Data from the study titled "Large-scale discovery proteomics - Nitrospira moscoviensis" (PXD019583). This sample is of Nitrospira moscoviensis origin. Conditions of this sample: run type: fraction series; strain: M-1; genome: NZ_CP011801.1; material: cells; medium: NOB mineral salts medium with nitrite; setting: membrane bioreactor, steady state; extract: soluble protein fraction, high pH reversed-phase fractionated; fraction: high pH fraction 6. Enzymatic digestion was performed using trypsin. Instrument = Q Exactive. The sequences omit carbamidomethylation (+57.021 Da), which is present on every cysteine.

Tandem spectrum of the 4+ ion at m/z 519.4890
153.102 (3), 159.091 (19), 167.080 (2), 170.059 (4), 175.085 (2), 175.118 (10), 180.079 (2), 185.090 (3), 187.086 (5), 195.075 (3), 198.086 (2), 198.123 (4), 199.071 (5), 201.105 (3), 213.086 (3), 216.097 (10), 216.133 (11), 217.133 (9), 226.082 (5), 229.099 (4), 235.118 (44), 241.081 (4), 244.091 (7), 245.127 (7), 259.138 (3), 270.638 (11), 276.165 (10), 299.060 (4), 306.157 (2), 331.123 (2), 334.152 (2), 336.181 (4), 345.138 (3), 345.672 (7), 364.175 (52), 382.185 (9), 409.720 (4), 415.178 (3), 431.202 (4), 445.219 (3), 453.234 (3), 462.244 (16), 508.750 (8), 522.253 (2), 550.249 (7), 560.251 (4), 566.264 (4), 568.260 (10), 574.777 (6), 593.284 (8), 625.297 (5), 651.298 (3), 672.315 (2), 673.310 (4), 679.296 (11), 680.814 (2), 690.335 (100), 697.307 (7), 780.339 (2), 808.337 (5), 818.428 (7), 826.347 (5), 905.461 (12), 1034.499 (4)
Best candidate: HPFWEETNESKPMWTR
ID confidence: 99%
Molecular formula: C94H131N25O27S; Theoretical neutral mass: 2073.9367 Da; Error: -4.7 ppm; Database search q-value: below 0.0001
Fragment annotation:
159.091 imm. W
175.118 y1
198.086 TN-H2O internal
198.123 SK-H2O internal
201.105 PM-CO internal
216.097 TN internal
216.133 SK internal
217.133 PF-CO internal
226.082 NE-H2O internal
229.099 PM internal
235.118 b2
244.091 NE internal
245.127 PF internal
259.138 y2-NH3
276.165 y2
306.157 FW-CO internal
331.123 NES internal
334.152 FW internal
345.138 ETN internal
345.672 y5²⁺
364.175 b3-H2O
382.185 b3
409.720 y6²⁺
415.178 PMW internal
431.202 PFW internal
445.219 y3-NH3
453.234 y7²⁺
462.244 y3
508.750 y8-H2O²⁺
550.249 b4-H2O
560.251 PFWE internal
566.264 y9-NH3²⁺
568.260 b4
574.777 y9²⁺
593.284 y4
625.297 y10²⁺
673.310 y5-NH3
679.296 b5-H2O
680.814 y11-H2O²⁺
690.335 y5
697.307 b5
808.337 b6-H2O
818.428 y6
826.347 b6
905.461 y7
1034.499 y8